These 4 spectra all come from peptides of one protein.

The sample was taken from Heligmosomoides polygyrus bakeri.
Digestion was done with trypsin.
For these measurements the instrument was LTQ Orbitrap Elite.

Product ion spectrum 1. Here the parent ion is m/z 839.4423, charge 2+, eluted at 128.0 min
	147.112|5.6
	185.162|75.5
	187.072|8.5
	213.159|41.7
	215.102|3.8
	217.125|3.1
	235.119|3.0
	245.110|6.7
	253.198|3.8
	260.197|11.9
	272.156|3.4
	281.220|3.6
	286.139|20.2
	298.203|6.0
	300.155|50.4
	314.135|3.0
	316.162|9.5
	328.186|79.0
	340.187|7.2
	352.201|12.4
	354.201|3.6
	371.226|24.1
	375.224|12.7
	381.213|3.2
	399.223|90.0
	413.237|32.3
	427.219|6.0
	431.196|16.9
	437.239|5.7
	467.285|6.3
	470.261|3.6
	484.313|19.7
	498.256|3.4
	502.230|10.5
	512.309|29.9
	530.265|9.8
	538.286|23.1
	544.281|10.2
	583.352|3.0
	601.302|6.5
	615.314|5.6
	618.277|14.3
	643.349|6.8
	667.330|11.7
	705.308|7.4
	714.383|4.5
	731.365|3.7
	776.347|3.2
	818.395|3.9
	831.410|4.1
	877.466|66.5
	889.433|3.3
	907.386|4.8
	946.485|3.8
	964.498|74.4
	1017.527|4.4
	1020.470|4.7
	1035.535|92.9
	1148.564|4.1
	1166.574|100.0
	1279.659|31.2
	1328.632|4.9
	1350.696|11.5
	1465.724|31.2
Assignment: LVDALMASPLEYDLK
Match probability: 99%
Fragment assignments:
	147.112|5.6 y1
	185.162|75.5 a2
	187.072|8.5 int DA
	213.159|41.7 b2
	215.102|3.8 int VD
	217.125|3.1 unassigned
	235.119|3.0 unassigned
	245.110|6.7 unassigned
	253.198|3.8 unassigned
	260.197|11.9 y2
	272.156|3.4 unassigned
	281.220|3.6 unassigned
	286.139|20.2 int VDA
	298.203|6.0 unassigned
	300.155|50.4 int DAL
	314.135|3.0 unassigned
	316.162|9.5 unassigned
	328.186|79.0 b3
	340.187|7.2 int PLE
	352.201|12.4 unassigned
	354.201|3.6 unassigned
	371.226|24.1 a4
	375.224|12.7 y3
	381.213|3.2 b4-H2O
	399.223|90.0 b4
	413.237|32.3 unassigned
	427.219|6.0 int SPLE
	431.196|16.9 int DALM
	437.239|5.7 unassigned
	467.285|6.3 unassigned
	470.261|3.6 unassigned
	484.313|19.7 a5
	498.256|3.4 unassigned
	502.230|10.5 unassigned
	512.309|29.9 b5
	530.265|9.8 unassigned
	538.286|23.1 y4
	544.281|10.2 unassigned
	583.352|3.0 unassigned
	601.302|6.5 unassigned
	615.314|5.6 unassigned
	618.277|14.3 int PLEYD
	643.349|6.8 b6
	667.330|11.7 y5
	705.308|7.4 unassigned
	714.383|4.5 b7
	731.365|3.7 int PLEYDL
	776.347|3.2 unassigned
	818.395|3.9 unassigned
	831.410|4.1 unassigned
	877.466|66.5 y7
	889.433|3.3 unassigned
	907.386|4.8 unassigned
	946.485|3.8 y8-H2O
	964.498|74.4 y8
	1017.527|4.4 y9-H2O
	1020.470|4.7 unassigned
	1035.535|92.9 y9
	1148.564|4.1 y10-H2O
	1166.574|100.0 y10
	1279.659|31.2 y11
	1328.632|4.9 unassigned
	1350.696|11.5 y12
	1465.724|31.2 y13

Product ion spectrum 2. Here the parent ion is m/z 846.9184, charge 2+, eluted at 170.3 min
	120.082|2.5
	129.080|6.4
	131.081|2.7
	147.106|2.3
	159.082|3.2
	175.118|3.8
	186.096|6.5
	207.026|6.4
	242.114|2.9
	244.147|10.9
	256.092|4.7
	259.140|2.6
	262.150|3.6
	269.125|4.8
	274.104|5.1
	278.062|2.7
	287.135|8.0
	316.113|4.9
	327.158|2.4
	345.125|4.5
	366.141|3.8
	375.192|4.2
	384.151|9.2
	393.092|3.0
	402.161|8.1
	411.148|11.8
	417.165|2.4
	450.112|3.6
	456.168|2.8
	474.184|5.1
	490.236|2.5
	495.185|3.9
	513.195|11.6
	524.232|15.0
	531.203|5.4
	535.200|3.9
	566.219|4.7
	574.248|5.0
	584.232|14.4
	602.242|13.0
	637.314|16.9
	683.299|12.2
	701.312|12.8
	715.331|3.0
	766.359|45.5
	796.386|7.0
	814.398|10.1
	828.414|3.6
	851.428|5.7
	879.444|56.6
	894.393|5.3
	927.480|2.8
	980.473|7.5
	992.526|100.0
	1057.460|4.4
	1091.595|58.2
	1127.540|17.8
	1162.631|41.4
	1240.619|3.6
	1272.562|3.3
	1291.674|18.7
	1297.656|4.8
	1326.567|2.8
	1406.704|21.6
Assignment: GAGTDEAVLIEILC[Methylthio]SR
Match probability: 99%
Fragment assignments:
	120.082|2.5 unassigned
	129.080|6.4 unassigned
	131.081|2.7 unassigned
	147.106|2.3 unassigned
	159.082|3.2 unassigned
	175.118|3.8 y1
	186.096|6.5 unassigned
	207.026|6.4 unassigned
	242.114|2.9 unassigned
	244.147|10.9 unassigned
	256.092|4.7 int GTD-H2O
	259.140|2.6 a4
	262.150|3.6 y2
	269.125|4.8 b4-H2O
	274.104|5.1 int GTD
	278.062|2.7 unassigned
	287.135|8.0 b4
	316.113|4.9 int DEA
	327.158|2.4 unassigned
	345.125|4.5 unassigned
	366.141|3.8 unassigned
	375.192|4.2 unassigned
	384.151|9.2 b5-H2O
	393.092|3.0 unassigned
	402.161|8.1 b5
	411.148|11.8 y3
	417.165|2.4 unassigned
	450.112|3.6 unassigned
	456.168|2.8 unassigned
	474.184|5.1 unassigned
	490.236|2.5 unassigned
	495.185|3.9 unassigned
	513.195|11.6 b6-H2O
	524.232|15.0 y4
	531.203|5.4 b6
	535.200|3.9 unassigned
	566.219|4.7 unassigned
	574.248|5.0 a7
	584.232|14.4 b7-H2O
	602.242|13.0 b7
	637.314|16.9 y5
	683.299|12.2 b8-H2O
	701.312|12.8 b8
	715.331|3.0 unassigned
	766.359|45.5 y6
	796.386|7.0 b9-H2O
	814.398|10.1 b9
	828.414|3.6 unassigned
	851.428|5.7 unassigned
	879.444|56.6 y7
	894.393|5.3 unassigned
	927.480|2.8 b10
	980.473|7.5 unassigned
	992.526|100.0 y8
	1057.460|4.4 unassigned
	1091.595|58.2 y9
	1127.540|17.8 unassigned
	1162.631|41.4 y10
	1240.619|3.6 unassigned
	1272.562|3.3 unassigned
	1291.674|18.7 y11
	1297.656|4.8 unassigned
	1326.567|2.8 unassigned
	1406.704|21.6 y12

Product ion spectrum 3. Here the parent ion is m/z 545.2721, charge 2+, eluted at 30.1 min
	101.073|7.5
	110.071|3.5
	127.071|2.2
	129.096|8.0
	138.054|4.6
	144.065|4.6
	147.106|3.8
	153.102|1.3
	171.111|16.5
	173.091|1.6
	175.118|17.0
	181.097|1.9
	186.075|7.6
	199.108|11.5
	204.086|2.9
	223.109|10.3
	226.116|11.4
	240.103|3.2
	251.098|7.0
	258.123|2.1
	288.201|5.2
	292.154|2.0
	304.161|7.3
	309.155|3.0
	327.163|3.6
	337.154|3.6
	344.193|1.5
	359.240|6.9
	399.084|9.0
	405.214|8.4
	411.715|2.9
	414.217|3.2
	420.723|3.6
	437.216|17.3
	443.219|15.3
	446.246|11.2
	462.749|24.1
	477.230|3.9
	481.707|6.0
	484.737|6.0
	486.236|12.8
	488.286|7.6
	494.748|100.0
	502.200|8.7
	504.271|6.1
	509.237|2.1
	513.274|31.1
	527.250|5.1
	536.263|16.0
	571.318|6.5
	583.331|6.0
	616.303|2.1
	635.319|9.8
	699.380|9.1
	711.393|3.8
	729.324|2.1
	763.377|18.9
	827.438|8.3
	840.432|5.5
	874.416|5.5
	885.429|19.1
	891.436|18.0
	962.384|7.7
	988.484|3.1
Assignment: TPQQM[Oxidation]EAIR
Match probability: 99%
Fragment assignments:
	101.073|7.5 unassigned
	110.071|3.5 unassigned
	127.071|2.2 unassigned
	129.096|8.0 unassigned
	138.054|4.6 unassigned
	144.065|4.6 unassigned
	147.106|3.8 unassigned
	153.102|1.3 unassigned
	171.111|16.5 a2
	173.091|1.6 unassigned
	175.118|17.0 y1
	181.097|1.9 b2-H2O
	186.075|7.6 unassigned
	199.108|11.5 b2
	204.086|2.9 unassigned
	223.109|10.3 unassigned
	226.116|11.4 int PQ
	240.103|3.2 unassigned
	251.098|7.0 unassigned
	258.123|2.1 unassigned
	288.201|5.2 y2
	292.154|2.0 unassigned
	304.161|7.3 unassigned
	309.155|3.0 b3-H2O
	327.163|3.6 b3
	337.154|3.6 unassigned
	344.193|1.5 unassigned
	359.240|6.9 y3
	399.084|9.0 unassigned
	405.214|8.4 unassigned
	411.715|2.9 unassigned
	414.217|3.2 unassigned
	420.723|3.6 unassigned
	437.216|17.3 b4-H2O
	443.219|15.3 unassigned
	446.246|11.2 unassigned
	462.749|24.1 y8-CH4SO++
	477.230|3.9 unassigned
	481.707|6.0 unassigned
	484.737|6.0 unassigned
	486.236|12.8 y8-NH3++
	488.286|7.6 y4
	494.748|100.0 y8++
	502.200|8.7 unassigned
	504.271|6.1 unassigned
	509.237|2.1 unassigned
	513.274|31.1 precursor-CH4SO++
	527.250|5.1 unassigned
	536.263|16.0 precursor-H2O++
	571.318|6.5 y5-CH4SO
	583.331|6.0 unassigned
	616.303|2.1 unassigned
	635.319|9.8 y5
	699.380|9.1 y6-CH4SO
	711.393|3.8 unassigned
	729.324|2.1 unassigned
	763.377|18.9 y6
	827.438|8.3 y7-CH4SO
	840.432|5.5 unassigned
	874.416|5.5 y7-NH3
	885.429|19.1 unassigned
	891.436|18.0 y7
	962.384|7.7 unassigned
	988.484|3.1 y8

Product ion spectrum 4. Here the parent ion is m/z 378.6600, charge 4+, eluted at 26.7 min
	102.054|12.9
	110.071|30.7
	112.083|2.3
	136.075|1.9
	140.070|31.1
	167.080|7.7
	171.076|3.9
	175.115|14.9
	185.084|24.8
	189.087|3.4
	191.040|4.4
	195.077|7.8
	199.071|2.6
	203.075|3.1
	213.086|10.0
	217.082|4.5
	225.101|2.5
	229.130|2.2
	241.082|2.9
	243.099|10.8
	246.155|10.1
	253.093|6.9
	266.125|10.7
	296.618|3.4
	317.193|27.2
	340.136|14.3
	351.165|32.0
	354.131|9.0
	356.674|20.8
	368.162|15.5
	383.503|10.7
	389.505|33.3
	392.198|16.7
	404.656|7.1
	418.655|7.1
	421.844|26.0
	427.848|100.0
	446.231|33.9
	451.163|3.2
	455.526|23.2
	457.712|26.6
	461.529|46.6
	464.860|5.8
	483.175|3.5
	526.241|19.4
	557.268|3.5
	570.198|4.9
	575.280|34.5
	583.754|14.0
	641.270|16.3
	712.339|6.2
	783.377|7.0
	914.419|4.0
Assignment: ETDDHMAHEEAAR
Match probability: 99%
Fragment assignments:
	102.054|12.9 a1
	110.071|30.7 immonium H
	112.083|2.3 unassigned
	136.075|1.9 unassigned
	140.070|31.1 unassigned
	167.080|7.7 unassigned
	171.076|3.9 unassigned
	175.115|14.9 unassigned
	185.084|24.8 unassigned
	189.087|3.4 int TD-CO
	191.040|4.4 unassigned
	195.077|7.8 unassigned
	199.071|2.6 int TD-H2O
	203.075|3.1 unassigned
	213.086|10.0 b2-H2O
	217.082|4.5 int TD
	225.101|2.5 int DH-CO
	229.130|2.2 y2-NH3
	241.082|2.9 unassigned
	243.099|10.8 unassigned
	246.155|10.1 y2
	253.093|6.9 int DH
	266.125|10.7 unassigned
	296.618|3.4 unassigned
	317.193|27.2 y3
	340.136|14.3 unassigned
	351.165|32.0 y9+++
	354.131|9.0 unassigned
	356.674|20.8 y6++
	368.162|15.5 unassigned
	383.503|10.7 unassigned
	389.505|33.3 y10+++
	392.198|16.7 y7++
	404.656|7.1 unassigned
	418.655|7.1 unassigned
	421.844|26.0 unassigned
	427.848|100.0 y11+++
	446.231|33.9 y4
	451.163|3.2 unassigned
	455.526|23.2 unassigned
	457.712|26.6 y8++
	461.529|46.6 y12+++
	464.860|5.8 unassigned
	483.175|3.5 unassigned
	526.241|19.4 y9++
	557.268|3.5 y5-H2O
	570.198|4.9 unassigned
	575.280|34.5 y5
	583.754|14.0 y10++
	641.270|16.3 y11++
	712.339|6.2 y6
	783.377|7.0 y7
	914.419|4.0 y8

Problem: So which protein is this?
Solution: Annexin (HPBE_LOCUS16847, A0A3P8E4E5).

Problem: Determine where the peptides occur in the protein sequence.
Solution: LVDALMASPLEYDLK (28-42), GAGTDEAVLIEILCSR (50-65), TPQQMEAIR (66-74), ETDDHMAHEEAAR (114-126).

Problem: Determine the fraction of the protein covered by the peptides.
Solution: They cover 21% of the protein, 53 of its 256 residues.